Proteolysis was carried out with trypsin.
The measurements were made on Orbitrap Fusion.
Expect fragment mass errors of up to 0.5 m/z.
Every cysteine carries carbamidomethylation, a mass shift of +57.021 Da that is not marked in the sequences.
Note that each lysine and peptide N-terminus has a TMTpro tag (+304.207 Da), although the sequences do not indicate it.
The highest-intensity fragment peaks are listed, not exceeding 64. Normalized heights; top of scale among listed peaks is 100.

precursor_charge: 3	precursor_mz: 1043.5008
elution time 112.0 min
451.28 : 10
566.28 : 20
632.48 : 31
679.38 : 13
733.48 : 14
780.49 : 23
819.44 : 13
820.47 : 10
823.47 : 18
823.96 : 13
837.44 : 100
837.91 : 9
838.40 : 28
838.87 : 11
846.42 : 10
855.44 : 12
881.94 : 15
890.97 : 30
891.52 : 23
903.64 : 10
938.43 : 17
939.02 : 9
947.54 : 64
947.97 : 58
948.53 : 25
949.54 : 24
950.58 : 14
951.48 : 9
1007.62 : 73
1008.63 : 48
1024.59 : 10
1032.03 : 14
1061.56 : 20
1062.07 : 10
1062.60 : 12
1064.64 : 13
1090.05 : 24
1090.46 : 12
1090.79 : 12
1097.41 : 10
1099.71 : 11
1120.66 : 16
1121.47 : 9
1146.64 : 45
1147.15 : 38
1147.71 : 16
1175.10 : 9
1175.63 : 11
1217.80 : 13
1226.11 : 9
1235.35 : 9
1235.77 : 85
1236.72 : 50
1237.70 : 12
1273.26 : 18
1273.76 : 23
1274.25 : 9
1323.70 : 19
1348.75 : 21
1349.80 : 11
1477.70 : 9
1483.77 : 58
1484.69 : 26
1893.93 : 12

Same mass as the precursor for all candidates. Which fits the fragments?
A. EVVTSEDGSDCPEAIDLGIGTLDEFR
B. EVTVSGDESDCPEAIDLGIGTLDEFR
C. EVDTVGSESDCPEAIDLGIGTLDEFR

A = EVVTSEDGSDCPEAIDLGIGTLDEFR. Number of matched b and y ions: 20 for A, 18 for B and 16 for C.

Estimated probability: 0.99
Interpreted peaks:
ion	m/z
y_3	451.28
y_4	566.28
b_3	632.48
y_5	679.38
b_4	733.48
y_6	780.49
y_7-H2O	819.44
y_15++	823.47
y_7	837.44
b_13-H2O++	846.42
b_13++	855.44
b_14-H2O++	881.94
b_14++	890.97
y_16++	903.64
b_15++	947.54
y_8	950.58
y_8 isotope	951.48
y_9	1007.62
y_9 isotope	1008.63
b_17++	1061.56
b_7	1064.64
b_18++	1090.05
y_20++	1090.79
y_10	1120.66
y_10 isotope	1121.47
b_19++	1146.64
b_20++	1175.10
y_11	1235.77
y_11 isotope	1236.72
b_22-H2O++	1273.26
b_10	1323.70
y_12	1348.75
y_12 isotope	1349.80
b_25++	1477.70
b_11	1483.77
b_11 isotope	1484.69
b_15	1893.93